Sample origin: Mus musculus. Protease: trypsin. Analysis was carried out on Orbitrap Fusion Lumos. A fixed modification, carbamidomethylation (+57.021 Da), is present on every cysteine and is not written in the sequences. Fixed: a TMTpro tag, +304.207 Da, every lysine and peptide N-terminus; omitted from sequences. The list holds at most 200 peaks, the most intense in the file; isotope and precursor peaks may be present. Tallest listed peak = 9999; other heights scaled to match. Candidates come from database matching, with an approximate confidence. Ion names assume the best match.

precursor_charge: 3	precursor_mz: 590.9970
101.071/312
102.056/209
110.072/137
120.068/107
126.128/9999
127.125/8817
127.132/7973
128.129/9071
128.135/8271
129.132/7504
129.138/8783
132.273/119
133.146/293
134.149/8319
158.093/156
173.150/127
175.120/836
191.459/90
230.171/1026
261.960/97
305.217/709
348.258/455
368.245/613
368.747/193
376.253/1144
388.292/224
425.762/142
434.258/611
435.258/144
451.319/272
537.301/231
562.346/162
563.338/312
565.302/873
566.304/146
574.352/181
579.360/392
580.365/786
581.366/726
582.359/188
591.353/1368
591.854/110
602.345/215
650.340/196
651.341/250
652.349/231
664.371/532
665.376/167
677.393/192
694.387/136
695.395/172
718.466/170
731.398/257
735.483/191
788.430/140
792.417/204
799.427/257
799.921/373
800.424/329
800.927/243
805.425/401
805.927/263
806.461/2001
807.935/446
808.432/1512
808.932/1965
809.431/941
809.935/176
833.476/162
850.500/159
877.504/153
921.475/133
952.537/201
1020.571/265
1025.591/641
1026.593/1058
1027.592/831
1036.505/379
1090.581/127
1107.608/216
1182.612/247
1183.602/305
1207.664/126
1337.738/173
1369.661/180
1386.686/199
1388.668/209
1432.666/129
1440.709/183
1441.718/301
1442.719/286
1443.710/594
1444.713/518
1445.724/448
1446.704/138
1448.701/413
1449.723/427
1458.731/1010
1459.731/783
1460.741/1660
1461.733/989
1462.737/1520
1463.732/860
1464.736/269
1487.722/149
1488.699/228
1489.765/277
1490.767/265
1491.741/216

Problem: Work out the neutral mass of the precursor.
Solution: 1769.969 Da, found by subtracting 1.00728 from the m/z and multiplying the difference by 3.

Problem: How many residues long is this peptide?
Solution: It contains 9 residues.

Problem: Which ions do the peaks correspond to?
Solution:
| m/z | ion |
|---|---|
| 101.071 | imm. Q |
| 102.056 | imm. E |
| 126.128 | reporter |
| 127.125 | reporter |
| 127.132 | reporter |
| 128.129 | reporter |
| 128.135 | reporter |
| 129.132 | reporter |
| 129.138 | reporter |
| 133.146 | reporter |
| 134.149 | reporter |
| 158.093 | y1-NH3 |
| 175.120 | y1 |
| 305.217 | whole tag |
| 368.245 | y3²⁺ |
| 368.747 | y3²⁺+i |
| 425.762 | y4²⁺ |
| 434.258 | b1 |
| 435.258 | b1+i |
| 537.301 | a2 |
| 565.302 | b2 |
| 566.304 | b2+i |
| 664.371 | b3 |
| 665.376 | b3+i |
| 718.466 | y3-NH3 |
| 735.483 | y3 |
| 792.417 | b4 |
| 833.476 | y4-NH3 |
| 850.500 | y4 |
| 921.475 | b5 |
| 1036.505 | b6 |
| 1090.581 | y6-NH3 |
| 1107.608 | y6 |
| 1337.738 | y8 |

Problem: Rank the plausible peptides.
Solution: EMVQEDQKR
Confidence in the match: 99%

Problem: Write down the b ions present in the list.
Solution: b1, b2, b3, b4, b5 and b6.

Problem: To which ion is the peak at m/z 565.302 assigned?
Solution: At m/z 565.302 the ion is b2, which denotes the first 2 residues (EM), charge 1+.